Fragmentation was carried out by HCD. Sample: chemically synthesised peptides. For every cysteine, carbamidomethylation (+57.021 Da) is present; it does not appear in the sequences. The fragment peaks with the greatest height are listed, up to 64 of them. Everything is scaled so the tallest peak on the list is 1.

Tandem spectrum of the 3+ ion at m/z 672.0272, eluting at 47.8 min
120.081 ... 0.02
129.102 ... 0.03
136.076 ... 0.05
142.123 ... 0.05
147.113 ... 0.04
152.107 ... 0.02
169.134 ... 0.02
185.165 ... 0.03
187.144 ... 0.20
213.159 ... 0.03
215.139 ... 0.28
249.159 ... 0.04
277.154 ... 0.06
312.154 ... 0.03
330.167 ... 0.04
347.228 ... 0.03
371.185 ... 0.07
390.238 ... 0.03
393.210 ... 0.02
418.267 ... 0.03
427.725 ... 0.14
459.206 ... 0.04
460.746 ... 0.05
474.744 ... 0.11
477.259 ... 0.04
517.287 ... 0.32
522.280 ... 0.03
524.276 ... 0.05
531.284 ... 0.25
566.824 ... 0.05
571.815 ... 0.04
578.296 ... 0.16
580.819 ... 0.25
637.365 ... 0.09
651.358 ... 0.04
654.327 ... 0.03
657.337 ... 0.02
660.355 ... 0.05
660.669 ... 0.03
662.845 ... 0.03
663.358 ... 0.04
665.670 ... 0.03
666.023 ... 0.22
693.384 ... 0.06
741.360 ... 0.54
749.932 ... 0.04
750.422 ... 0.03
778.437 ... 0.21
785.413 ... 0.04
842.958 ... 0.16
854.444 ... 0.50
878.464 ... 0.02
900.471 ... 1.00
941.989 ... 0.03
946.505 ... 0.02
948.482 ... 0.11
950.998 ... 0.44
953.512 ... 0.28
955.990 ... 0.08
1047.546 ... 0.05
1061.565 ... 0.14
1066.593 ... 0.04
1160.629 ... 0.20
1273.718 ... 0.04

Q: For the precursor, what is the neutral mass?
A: The value is 2013.060 Da, the product of (m/z − 1.00728) and 3.

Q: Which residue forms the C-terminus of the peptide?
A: K, that is, lysine.

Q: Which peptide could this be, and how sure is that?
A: LTDEGLRYLVIYCASIK
ID confidence: secure

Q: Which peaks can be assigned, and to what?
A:
y1 +K	147.113
y3 +SI	347.228
y4 +A	418.267
y5 +C	578.296
y6 +Y	741.360
y6^2	371.185
y7 +I	854.444
y7^2	427.725
y8 +V	953.512
y8^2	477.259
y9 +L	1066.593
y11^2 +RY	693.384
y12^2 +L	749.932
y13^2 +G	778.437
y14^2 +E	842.958
y15^2 +D	900.471
y16^2 +T	950.998
b2 +LT	215.139
b3 +D	330.167
b4 +E	459.206
b7 +GLR	785.413
b7^2	393.210
b8 +Y	948.482
b8^2	474.744
b9 +L	1061.565
b9^2	531.284
b10 +V	1160.629
b10^2	580.819
b11 +I	1273.718
b11^2	637.365
y1-H2O	129.102
y16-H2O^2	941.989
b3-H2O	312.154
b9-H2O^2	522.280
b10-H2O^2	571.815
a2	187.144
precursor-H2O^3	666.023
internal LV-CO	185.165
internal LV	213.159
internal YL-CO	249.159
internal YL	277.154
imm Y	136.076

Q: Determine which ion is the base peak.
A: m/z 900.471 is due to y15^2, that is, the last 15 residues (DEGLRYLVIYCASIK), charge 2+.

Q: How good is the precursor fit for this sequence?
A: Using the theoretical m/z of 672.0274, one obtains an error of -0.4 ppm.